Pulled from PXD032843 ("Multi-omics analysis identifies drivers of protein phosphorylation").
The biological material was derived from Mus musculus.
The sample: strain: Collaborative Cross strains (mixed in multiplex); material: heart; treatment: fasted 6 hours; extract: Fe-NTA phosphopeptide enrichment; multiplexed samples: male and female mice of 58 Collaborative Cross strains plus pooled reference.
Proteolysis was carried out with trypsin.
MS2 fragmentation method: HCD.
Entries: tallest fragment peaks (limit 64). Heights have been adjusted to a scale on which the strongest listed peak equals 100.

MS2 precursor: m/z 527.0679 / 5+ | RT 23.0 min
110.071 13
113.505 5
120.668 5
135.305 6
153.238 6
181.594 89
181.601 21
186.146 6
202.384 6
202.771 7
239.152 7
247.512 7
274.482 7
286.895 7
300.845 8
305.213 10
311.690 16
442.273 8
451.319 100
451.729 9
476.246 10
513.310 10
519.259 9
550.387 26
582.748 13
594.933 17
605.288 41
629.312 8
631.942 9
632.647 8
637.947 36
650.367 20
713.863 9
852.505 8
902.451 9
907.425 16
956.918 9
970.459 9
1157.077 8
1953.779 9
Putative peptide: [TMTpro]-HAHHDLGRES[Phospho]EEEVAVK[TMTpro] (confidence 99%)
Mods: a TMTpro tag on the N-terminus, phosphorylation on S10 and a TMTpro tag on K17
Elemental formula: C97[13C]14H178N29[15N]4O38P
Error: -2.6 ppm
Share of listed intensity explained: 45%
Backbone bonds with an ion: 8 of 16
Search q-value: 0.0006
Species: Mus musculus
Neutral mass: 2630.303 Da
Residues whose order the peaks leave open: H4-D5, L6-E12, V14-A15
Peak identities: H immonium (110.07), whole tag (305.21), b1 (442.27), y1 (451.32), b5^2+ (451.73), b2 (513.31), y2 (550.39), b12^3+ (594.93), b13^3+ (637.95), b3 (650.37), b10-H3PO4^2+ (713.86), b5 (902.45), b13-H3PO4^2+ (907.43)